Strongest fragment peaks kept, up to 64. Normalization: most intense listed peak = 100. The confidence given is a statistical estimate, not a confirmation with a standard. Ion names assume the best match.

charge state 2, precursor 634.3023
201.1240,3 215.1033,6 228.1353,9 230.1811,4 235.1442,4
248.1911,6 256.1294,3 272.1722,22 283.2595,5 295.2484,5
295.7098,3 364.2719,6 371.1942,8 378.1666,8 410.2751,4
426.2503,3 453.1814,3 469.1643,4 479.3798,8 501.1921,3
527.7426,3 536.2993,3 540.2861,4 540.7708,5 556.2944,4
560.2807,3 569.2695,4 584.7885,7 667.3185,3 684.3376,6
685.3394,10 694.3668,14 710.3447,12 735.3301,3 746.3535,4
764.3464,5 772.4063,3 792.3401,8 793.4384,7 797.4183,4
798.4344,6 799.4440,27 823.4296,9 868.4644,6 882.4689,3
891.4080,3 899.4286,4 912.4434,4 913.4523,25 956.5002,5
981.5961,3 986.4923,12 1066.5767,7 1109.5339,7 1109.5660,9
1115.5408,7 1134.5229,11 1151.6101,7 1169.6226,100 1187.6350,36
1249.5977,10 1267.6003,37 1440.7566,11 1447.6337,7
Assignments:
799.4440	y8
469.1643	b3 +MRT(ph)
882.4689	y9-H3PO4
1267.6003	parent
Candidates:
#1 MRT(ph)PSNLAAAR (confidence 60%)
Precursor neutral mass: 1266.590 Da

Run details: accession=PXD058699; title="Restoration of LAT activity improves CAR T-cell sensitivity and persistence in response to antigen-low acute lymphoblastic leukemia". Sample from Homo sapiens. For digestion, trypsin was used. Acquisition instrument: Q Exactive HF-X. The software merged each recognised isotope cluster into one peak at charge 1.